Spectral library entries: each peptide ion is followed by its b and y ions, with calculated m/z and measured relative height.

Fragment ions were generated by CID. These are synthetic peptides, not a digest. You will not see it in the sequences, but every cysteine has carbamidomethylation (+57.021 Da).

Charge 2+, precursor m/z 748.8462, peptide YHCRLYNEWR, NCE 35
301.130 23% "b(2)+"
361.198 76% "y(2)+"
365.676 1% "b(5)++"
384.177 1% "y(5)++"
447.208 1% "b(6)++"
461.160 7% "b(3)+"
490.241 4% "y(3)+"
504.229 5% "b(7)++"
518.770 2% "y(7)++"
568.751 11% "b(8)++"
598.785 8% "y(8)++"
604.284 12% "y(4)+"
617.261 12% "b(4)+"
667.315 7% "y(9)++"
730.345 98% "b(5)+"
767.347 9% "y(5)+"
880.431 15% "y(6)+"
893.409 9% "b(6)+"
1007.452 12% "b(7)+"
1036.532 2% "y(7)+"
1136.494 100% "b(8)+"
1196.563 1% "y(8)+"
1322.573 15% "b(9)+"

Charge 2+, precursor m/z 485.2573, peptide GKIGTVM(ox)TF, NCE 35
166.086 24% "y(1)+"
186.124 56% "b(2)+"
229.142 1% "b(5)++"
267.134 47% "y(2)+"
299.208 18% "b(3)+"
352.194 1% "b(7)++"
356.229 25% "b(4)+"
402.718 12% "b(8)++"
414.169 45% "y(3)+"
457.277 33% "b(5)+"
513.238 21% "y(4)+"
556.345 50% "b(6)+"
614.285 18% "y(5)+"
671.307 24% "y(6)+"
703.381 57% "b(7)+"
784.391 100% "y(7)+"
804.428 47% "b(8)+"
912.486 1% "y(8)+"

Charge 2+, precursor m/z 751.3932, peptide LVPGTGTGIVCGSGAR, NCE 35
213.160 1% "b(2)+"
246.156 1% "y(2)+"
303.178 1% "y(3)+"
310.213 1% "b(3)+"
367.234 1% "b(4)+"
390.210 1% "y(4)+"
410.211 1% "y(8)++"
447.231 1% "y(5)+"
468.282 1% "b(5)+"
489.245 1% "y(10)++"
517.756 1% "y(11)++"
525.303 1% "b(6)+"
568.280 1% "y(12)++"
596.791 1% "y(13)++"
607.262 1% "y(6)+"
626.351 1% "b(7)+"
645.317 100% "y(14)++"
683.372 1% "b(8)+"
694.851 1% "y(15)++"
706.330 1% "y(7)+"
796.456 1% "b(9)+"
819.414 1% "y(8)+"
876.436 2% "y(9)+"
895.525 1% "b(10)+"
977.483 1% "y(10)+"
1034.505 1% "y(11)+"
1055.555 1% "b(11)+"
1135.552 1% "y(12)+"
1192.574 1% "y(13)+"
1199.609 1% "b(13)+"
1256.630 1% "b(14)+"
1289.627 3% "y(14)+"
1327.667 1% "b(15)+"
1388.695 1% "y(15)+"

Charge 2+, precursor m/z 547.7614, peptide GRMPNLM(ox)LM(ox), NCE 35
166.053 25% "y(1)+"
214.130 12% "b(2)+"
278.637 2% "b(5)++"
279.137 72% "y(2)+"
335.179 1% "b(6)++"
345.170 24% "b(3)+"
408.696 6% "b(7)++"
426.173 40% "y(3)+"
442.223 15% "b(4)+"
465.238 30% "b(8)++"
519.251 26% "y(8)++"
539.257 60% "y(4)+"
556.266 16% "b(5)+"
653.300 3% "y(5)+"
669.350 46% "b(6)+"
750.352 31% "y(6)+"
816.385 100% "b(7)+"
881.393 19% "y(7)+"
929.470 77% "b(8)+"
1037.494 1% "y(8)+"

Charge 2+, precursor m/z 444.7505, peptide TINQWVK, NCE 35
147.113 3% "y(1)+"
215.139 20% "b(2)+"
246.181 2% "y(2)+"
280.663 1% "y(4)++"
329.182 1% "b(3)+"
337.685 1% "y(5)++"
394.227 1% "y(6)++"
432.261 2% "y(3)+"
457.241 1% "b(4)+"
560.319 3% "y(4)+"
643.320 1% "b(5)+"
674.362 100% "y(5)+"
742.388 5% "b(6)+"
787.446 1% "y(6)+"

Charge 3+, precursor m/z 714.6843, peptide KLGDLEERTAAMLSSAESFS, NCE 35
242.186 1% "b(2)+"
253.118 4% "y(2)+"
264.163 1% "b(5)++"
299.208 1% "b(3)+"
340.150 3% "y(3)+"
393.206 1% "b(7)++"
414.235 1% "b(4)+"
469.193 3% "y(4)+"
471.256 1% "b(8)++"
521.780 2% "b(9)++"
527.319 1% "b(5)+"
540.230 2% "y(5)+"
557.299 5% "b(10)++"
592.817 9% "b(11)++"
627.262 5% "y(6)+"
656.361 3% "b(6)+"
658.337 25% "b(12)++"
714.879 1% "b(13)++"
758.395 18% "b(14)++"
785.404 1% "b(7)+"
801.911 11% "b(15)++"
808.367 1% "y(15)++"
827.378 4% "y(8)+"
837.430 23% "b(16)++"
864.909 1% "y(16)++"
901.951 88% "b(17)++"
922.423 1% "y(17)++"
941.505 1% "b(8)+"
945.467 100% "b(18)++"
950.933 1% "y(18)++"
958.419 2% "y(9)+"
1019.002 29% "b(19)++"
1029.456 1% "y(10)+"
1042.553 1% "b(9)+"
1100.493 1% "y(11)+"
1113.590 1% "b(10)+"
1184.627 1% "b(11)+"
1201.541 1% "y(12)+"
1315.667 1% "b(12)+"
1357.642 1% "y(13)+"
1428.752 1% "b(13)+"
1515.784 1% "b(14)+"

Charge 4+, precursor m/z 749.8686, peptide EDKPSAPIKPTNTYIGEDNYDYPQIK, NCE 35
243.158 1% "y(4)++"
245.077 2% "b(2)+"
260.197 2% "y(2)+"
279.132 1% "b(5)++"
324.689 2% "y(5)++"
355.198 1% "b(10)+++"
363.177 1% "b(7)++"
373.172 1% "b(3)+"
388.255 2% "y(3)+"
388.880 1% "b(11)+++"
419.719 1% "b(8)++"
426.894 1% "b(12)+++"
460.577 2% "b(13)+++"
463.735 5% "y(7)++"
470.225 1% "b(4)+"
483.766 3% "b(9)++"
485.308 100% "y(4)+"
514.931 8% "b(14)+++"
520.756 4% "y(8)++"
532.293 1% "b(10)++"
552.626 12% "b(15)+++"
557.257 1% "b(5)+"
571.633 6% "b(16)+++"
578.269 2% "y(9)++"
582.817 1% "b(11)++"
614.648 2% "b(17)+++"
628.294 7% "b(6)+"
642.791 5% "y(10)++"
648.372 35% "y(5)+"
652.990 10% "b(18)+++"
671.302 22% "y(11)++"
691.004 33% "b(19)+++"
720.348 4% "y(18)+++"
725.346 3% "b(7)+"
727.844 7% "y(12)++"
745.359 1% "b(20)+++"
763.398 80% "y(6)+"
771.894 75% "b(14)++"
783.701 32% "b(21)+++"
790.393 2% "y(20)+++"
809.375 1% "y(13)++"
828.436 92% "b(15)++"
838.430 78% "b(8)+"
843.083 1% "y(22)+++"
856.946 21% "b(16)++"
859.899 1% "y(14)++"
870.406 4% "b(23)+++"
875.434 3% "y(23)+++"
918.132 1% "y(24)+++"
921.468 30% "b(17)++"
926.462 18% "y(7)+"
966.525 2% "b(9)+"
978.981 15% "b(18)++"
1040.505 8% "y(8)+"
1063.578 1% "b(10)+"
1080.018 1% "y(18)++"
1117.534 3% "b(20)++"
1136.560 1% "y(19)++"
1155.532 7% "y(9)+"
1164.626 1% "b(11)+"
1256.579 20% "b(22)++"
1284.574 3% "y(10)+"
1305.106 1% "b(23)++"
1341.596 8% "y(11)+"
1369.135 4% "b(24)++"
1379.717 1% "b(13)+"
1454.680 1% "y(12)+"